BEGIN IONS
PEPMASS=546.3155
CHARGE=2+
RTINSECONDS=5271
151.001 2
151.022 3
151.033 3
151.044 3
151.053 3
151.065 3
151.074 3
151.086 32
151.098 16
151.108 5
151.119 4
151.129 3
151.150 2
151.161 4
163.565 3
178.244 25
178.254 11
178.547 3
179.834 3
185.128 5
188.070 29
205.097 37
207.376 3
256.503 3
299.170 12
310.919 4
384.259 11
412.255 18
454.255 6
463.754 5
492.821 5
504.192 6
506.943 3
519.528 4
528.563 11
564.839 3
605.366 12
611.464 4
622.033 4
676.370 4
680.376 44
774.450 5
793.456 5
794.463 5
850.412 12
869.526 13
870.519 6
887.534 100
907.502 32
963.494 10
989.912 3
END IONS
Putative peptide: ALNLFKSIW, probability 99%
PTMs: none
Monoisotopic mass: 1090.6175 Da
Precursor mass error: -1.0 ppm
Share of listed intensity explained: 52%
Protein: Guanine nucleotide-binding protein G(s) subunit alpha isoforms short (GNAS, P63092)
Location: 269-277
Taxon: Homo sapiens
Measured neutral mass: 1090.616 Da
Ions assigned:
- b2, 185.128
- y1, 205.097
- b3, 299.170
- a4, 384.259
- b4, 412.255
- y7 2+, 454.255
- y5, 680.376
- b7, 774.450
- y6, 793.456
- b8-H2O, 869.526
- b8, 887.534
- y7, 907.502

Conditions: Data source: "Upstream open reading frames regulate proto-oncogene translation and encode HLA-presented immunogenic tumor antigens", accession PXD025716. Sample source (organism): Homo sapiens. Experimental condition: material: CD34-enriched hematopoietic progenitor cells from mobilized blood; clinical group: benign (no hematological malignancy); extract: HLA class I peptides (W6/32 immunoaffinity); method: nano-LC-MS/MS, Orbitrap Fusion Lumos, CID, positive. Enzyme field: none; sample not digested. The fragmentation method was CID.